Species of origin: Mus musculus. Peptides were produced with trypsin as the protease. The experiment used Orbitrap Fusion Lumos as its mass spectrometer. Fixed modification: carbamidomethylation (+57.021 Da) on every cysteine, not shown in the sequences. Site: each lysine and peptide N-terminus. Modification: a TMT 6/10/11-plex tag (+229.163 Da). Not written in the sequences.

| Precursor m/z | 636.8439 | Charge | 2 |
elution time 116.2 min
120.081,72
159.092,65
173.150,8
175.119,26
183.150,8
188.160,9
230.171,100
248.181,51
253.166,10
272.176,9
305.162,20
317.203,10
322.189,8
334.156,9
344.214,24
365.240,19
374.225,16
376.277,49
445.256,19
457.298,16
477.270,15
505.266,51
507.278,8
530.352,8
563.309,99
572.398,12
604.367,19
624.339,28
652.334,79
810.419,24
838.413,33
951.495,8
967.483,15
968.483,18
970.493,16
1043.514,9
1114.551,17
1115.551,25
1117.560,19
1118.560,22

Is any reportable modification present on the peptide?
None.

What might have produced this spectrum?
SGMFWLRF 99%

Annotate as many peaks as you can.
120.081 is imm F | 159.092 is imm W | 230.171 is intact tag | 305.162 is y2-NH3 | 317.203 is b1 | 322.189 is y2 | 374.225 is b2 | 477.270 is a3 | 505.266 is b3 | 624.339 is a4 | 652.334 is b4 | 810.419 is a5 | 838.413 is b5 | 951.495 is b6